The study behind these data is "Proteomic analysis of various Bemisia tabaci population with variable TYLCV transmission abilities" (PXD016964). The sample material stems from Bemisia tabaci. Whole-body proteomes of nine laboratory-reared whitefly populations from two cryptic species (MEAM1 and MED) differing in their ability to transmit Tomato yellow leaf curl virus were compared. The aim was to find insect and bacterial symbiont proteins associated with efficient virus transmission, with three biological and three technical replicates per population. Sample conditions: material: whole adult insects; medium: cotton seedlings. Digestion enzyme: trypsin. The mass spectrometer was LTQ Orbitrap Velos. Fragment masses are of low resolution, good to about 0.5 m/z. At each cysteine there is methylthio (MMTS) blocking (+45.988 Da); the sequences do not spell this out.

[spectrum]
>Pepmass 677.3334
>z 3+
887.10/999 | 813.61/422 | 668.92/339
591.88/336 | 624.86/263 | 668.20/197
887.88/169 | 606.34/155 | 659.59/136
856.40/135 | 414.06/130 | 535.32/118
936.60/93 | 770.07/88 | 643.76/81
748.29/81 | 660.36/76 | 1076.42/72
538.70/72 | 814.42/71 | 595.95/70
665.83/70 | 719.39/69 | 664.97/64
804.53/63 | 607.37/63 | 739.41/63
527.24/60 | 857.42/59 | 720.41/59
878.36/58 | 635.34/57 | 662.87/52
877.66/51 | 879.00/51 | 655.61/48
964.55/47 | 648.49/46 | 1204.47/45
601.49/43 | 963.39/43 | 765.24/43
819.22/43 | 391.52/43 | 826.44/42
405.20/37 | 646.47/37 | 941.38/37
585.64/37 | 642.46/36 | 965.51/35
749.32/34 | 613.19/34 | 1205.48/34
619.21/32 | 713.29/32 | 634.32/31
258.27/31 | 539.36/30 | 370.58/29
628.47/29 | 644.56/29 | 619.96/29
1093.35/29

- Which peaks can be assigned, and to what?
  y4 (527.24); y5 (642.46); y6 (739.41); y7 (826.44); y7(2+) (414.06); y8 (941.38); y9(2+) (535.32); y11(2+) (648.49); y13(2+) (770.07); y14(2+) (813.61); y15(2+) (887.10); y16(2+) (936.60); y16(3+) (624.86); y17(3+) (643.76); b3 (258.27); b4 (405.20); b6 (606.34); b11 (1204.47); b12(2+) (646.47); y10(2+) or y15(3+) (591.88); b6 isotope (607.37); b11 isotope (1205.48)

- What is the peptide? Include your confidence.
  TGVFSNEILKDSPDHSQR
Est. probability: 99%